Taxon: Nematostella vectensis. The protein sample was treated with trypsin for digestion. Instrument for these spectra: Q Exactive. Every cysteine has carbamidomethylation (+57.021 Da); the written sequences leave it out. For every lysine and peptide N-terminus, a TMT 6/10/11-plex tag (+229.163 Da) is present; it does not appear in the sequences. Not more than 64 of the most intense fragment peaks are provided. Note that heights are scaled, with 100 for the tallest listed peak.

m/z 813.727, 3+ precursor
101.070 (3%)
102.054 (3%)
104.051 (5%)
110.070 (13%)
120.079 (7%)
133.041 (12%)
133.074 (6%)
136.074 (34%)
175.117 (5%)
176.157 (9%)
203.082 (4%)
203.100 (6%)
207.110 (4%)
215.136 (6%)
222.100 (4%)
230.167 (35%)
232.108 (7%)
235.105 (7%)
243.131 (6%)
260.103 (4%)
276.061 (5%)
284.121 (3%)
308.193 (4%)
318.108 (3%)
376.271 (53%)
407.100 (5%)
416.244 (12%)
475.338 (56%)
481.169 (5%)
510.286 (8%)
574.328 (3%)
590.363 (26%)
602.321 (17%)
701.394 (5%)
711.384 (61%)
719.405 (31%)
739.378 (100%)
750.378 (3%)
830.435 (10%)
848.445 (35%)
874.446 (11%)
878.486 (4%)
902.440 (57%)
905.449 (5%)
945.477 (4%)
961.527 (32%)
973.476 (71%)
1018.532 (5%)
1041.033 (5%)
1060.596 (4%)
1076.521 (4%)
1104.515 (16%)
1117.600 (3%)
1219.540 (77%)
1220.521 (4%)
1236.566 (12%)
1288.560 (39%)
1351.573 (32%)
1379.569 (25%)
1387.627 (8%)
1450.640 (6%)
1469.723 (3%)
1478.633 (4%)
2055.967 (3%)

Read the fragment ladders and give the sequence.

The neutral mass calculated from the precursor m/z 813.727 and charge 3+ is 2438.159 Da.

y ions, from the C-terminus, starting at water plus a proton (19.018):
y1 376.271: +357.253 = K(+229.16)
y2 475.338: +99.067 = V
y3 590.363: +115.025 = D
y4 719.405: +129.042 = E
y5 848.445: +129.040 = E
y6 961.527: +113.082 = L/I
y7 1060.596: +99.069 = V
End of the y ladder to MH+: 1378.57 = an unread stretch

The b series is read from the N-terminus and starts from a proton (1.007):
b1 416.244: +415.237 = W with the terminal +229.16
b2 602.321: +186.077 = W
b3 739.378: +137.057 = H
b4 902.440: +163.062 = Y
b5 973.476: +71.036 = A
b6 1104.515: +131.039 = M
b7 1219.540: +115.025 = D
b8 1379.569: +160.029 = C(+57.02)
b9 1478.633: +99.064 = V

WWHYAMDCVLEEDVK matches; calculated mass 2438.180 Da. The steps do not tell L from I, so the letters chosen there are not shown by the ladders.

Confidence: firm, 99%
Assigned peaks: 739.378 b3; 1219.540 b7; 973.476 b5; 711.384 a3; 902.440 b4; 475.338 y2; 376.271 y1; 230.167 cleaved tag; 848.445 y5; 136.074 immonium Y; 1351.573 a8; 961.527 y6; 719.405 y4; 590.363 y3; 1379.569 b8; 602.321 b2; 1104.515 b6; 110.070 immonium H; 133.041 immonium C(cam); 416.244 b1; 874.446 a4; 830.435 y5-H2O; 235.105 int YA; 232.108 int CV-CO; 243.131 int LE; 215.136 int LE-CO; 1450.640 a9; 104.051 immonium M; 276.061 int DC; 701.394 y4-H2O; 407.100 int MDC; 481.169 int YAMD; 1060.596 y7; 203.082 int AM; 1478.633 b9; 1076.521 a6; 260.103 int CV; 945.477 a5; 207.110 int YA-CO; 318.108 int AMD; 574.328 a2; 102.054 immonium E